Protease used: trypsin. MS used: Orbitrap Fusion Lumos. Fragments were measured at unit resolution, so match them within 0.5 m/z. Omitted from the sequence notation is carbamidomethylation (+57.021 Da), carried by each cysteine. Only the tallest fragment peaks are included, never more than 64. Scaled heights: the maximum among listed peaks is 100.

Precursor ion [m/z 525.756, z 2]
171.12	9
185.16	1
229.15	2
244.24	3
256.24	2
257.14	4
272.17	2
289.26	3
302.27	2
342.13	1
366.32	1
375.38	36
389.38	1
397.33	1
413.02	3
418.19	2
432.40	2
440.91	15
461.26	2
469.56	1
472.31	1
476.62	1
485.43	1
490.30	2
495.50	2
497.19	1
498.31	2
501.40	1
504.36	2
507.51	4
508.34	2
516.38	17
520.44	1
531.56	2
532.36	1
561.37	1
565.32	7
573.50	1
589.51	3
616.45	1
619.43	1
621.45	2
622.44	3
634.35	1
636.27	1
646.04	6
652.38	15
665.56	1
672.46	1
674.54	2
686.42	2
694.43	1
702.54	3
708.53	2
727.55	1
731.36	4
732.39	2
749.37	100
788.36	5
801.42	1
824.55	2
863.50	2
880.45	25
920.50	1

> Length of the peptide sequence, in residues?
It has 9 residues.

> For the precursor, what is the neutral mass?
1049.497 Da; that is (m/z − 1.00728) times 2.

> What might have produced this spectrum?
1. AVMPSFENR - 99%

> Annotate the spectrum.
171.12 is b2; 272.17 is y2-NH3; 289.26 is y2; 375.38 is y6++; 418.19 is y3; 440.91 is y7++; 490.30 is y8++; 565.32 is y4; 652.38 is y5; 731.36 is y6-H2O; 749.37 is y6; 880.45 is y7

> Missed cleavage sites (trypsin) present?
There are none.